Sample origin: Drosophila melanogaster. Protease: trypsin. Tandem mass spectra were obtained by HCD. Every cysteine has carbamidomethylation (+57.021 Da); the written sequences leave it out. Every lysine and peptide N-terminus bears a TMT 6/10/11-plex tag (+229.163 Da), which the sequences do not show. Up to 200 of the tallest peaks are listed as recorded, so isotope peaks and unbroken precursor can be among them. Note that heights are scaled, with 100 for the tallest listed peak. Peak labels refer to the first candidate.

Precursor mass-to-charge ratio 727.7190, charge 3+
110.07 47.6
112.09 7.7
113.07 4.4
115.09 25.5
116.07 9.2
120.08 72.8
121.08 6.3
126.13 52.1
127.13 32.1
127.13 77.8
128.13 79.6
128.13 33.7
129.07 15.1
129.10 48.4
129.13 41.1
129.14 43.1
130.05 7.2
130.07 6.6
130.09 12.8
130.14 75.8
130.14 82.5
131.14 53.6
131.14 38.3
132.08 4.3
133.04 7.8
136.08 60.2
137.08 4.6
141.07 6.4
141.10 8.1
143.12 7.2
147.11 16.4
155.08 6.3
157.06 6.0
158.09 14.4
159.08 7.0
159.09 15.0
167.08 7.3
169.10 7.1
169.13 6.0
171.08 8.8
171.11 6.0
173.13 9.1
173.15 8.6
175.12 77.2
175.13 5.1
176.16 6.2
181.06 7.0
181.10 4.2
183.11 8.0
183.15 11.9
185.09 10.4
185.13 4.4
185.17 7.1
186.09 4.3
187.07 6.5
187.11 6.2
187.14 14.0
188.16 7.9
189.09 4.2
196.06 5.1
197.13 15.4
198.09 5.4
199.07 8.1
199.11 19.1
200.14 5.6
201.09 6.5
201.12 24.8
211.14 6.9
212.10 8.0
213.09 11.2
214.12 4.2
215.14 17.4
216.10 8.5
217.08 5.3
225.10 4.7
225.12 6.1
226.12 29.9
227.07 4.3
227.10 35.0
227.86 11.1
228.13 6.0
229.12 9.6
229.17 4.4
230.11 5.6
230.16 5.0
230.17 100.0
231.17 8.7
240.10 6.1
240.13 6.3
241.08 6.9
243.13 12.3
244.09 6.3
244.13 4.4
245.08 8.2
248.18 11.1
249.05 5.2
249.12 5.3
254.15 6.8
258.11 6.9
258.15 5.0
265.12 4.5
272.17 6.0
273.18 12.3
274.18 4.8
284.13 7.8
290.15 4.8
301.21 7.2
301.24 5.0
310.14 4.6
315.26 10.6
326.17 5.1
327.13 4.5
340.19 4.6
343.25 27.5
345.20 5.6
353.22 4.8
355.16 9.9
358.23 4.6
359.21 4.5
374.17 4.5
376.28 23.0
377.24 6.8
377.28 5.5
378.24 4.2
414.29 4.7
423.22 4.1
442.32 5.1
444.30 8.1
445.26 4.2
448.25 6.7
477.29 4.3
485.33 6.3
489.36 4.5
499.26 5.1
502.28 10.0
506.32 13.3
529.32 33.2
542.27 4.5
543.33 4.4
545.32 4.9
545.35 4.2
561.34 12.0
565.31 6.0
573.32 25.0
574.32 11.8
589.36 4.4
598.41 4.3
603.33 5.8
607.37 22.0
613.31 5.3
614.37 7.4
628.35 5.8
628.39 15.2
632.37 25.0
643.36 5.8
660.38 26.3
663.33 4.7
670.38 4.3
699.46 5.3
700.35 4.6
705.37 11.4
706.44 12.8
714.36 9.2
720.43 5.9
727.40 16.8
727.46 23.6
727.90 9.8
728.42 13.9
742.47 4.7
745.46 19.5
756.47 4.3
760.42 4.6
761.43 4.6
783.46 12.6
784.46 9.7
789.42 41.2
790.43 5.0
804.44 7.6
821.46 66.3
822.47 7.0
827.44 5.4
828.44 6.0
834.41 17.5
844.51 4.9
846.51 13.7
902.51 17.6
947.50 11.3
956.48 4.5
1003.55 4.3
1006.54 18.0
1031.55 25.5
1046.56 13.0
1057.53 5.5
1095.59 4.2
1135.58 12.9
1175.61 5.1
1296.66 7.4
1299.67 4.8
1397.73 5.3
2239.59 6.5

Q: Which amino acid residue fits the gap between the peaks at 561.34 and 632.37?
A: For a gap of 71.03, the match is alanine (A), with residue mass 71.04.

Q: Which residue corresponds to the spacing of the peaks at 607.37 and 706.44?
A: A difference of 99.07 is observed; it matches valine (V), residue mass 99.07.

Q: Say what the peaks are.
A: y1+ = 175.12, y4+ = 448.25, y5+ = 561.34, y6+ = 632.37, y7+ = 745.46, y8+ = 846.51, y9+ = 1006.54, y10+ = 1135.58, b1+ = 343.25, b2+ = 506.32, b3+ = 607.37, b4+ = 706.44, b5+ = 821.46, b8+ = 1175.61, y1-NH3+ = 158.09, y5-H2O+ = 543.33, b3-H2O+ = 589.36, a1+ = 315.26, int. PQE = 355.16, imm(R-NH3) = 112.09, imm(C(cam)) = 133.04, imm(Y) = 136.08, whole tag = 230.17, reporter ion = 126.13, reporter ion = 127.13, reporter ion = 127.13, reporter ion = 128.13, reporter ion = 128.13, reporter ion = 129.13, reporter ion = 129.14, reporter ion = 130.14, reporter ion = 130.14, reporter ion = 131.14, reporter ion = 131.14, imm(Y) 13C = 137.08, whole tag 13C = 231.17, b5+ 13C = 822.47

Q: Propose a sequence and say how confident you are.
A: LYTVDPQECTIALSSVR [99%]

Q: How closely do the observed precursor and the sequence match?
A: The expected m/z is 727.7189, making the error +0.1 ppm.

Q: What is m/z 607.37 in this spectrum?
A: m/z 607.37 corresponds to b3+, i.e. the first 3 residues (LYT), charge 1+.

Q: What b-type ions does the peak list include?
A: b1, b2, b3, b4, b5 and b8.

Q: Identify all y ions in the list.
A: y1, y4, y5, y6, y7, y8, y9 and y10.